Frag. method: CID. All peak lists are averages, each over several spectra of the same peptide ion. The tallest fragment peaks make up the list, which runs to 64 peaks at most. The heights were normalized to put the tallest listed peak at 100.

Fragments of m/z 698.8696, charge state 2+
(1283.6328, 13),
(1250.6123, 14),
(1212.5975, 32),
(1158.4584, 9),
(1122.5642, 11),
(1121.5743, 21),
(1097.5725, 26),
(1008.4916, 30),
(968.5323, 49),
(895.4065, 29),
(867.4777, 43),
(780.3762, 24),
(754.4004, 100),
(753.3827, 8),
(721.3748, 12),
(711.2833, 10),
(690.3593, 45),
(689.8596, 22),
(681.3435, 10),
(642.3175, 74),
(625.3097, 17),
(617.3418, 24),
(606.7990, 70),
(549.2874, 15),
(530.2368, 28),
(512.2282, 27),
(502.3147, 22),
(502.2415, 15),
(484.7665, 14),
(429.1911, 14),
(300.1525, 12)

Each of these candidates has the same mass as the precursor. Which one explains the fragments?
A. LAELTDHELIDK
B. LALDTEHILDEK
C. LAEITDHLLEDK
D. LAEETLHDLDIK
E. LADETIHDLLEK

E
Matched b and y ions stand at 8 for A, 9 for B, 8 for C, 5 for D and 20 for E.

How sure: almost certain
Assigned peaks: 502.3147 y4 | 617.3418 y5 +D | 754.4004 y6 +H | 867.4777 y7 +I | 968.5323 y8 +T | 484.7665 y8^2 | 1097.5725 y9 +E | 549.2874 y9^2 | 1212.5975 y10 +D | 606.7990 y10^2 | 1283.6328 y11 +A | 642.3175 y11^2 | 300.1525 b3 +LAD | 429.1911 b4 +E | 530.2368 b5 +T | 780.3762 b7 +IH | 895.4065 b8 +D | 1008.4916 b9 +L | 1121.5743 b10 +L | 1250.6123 b11 +E | 512.2282 b5-H2O | 625.3097 b6-H2O | 502.2415 a5 | 689.8596 prec-H2O^2 | 690.3593 prec-NH3^2 | 1122.5642 b10+i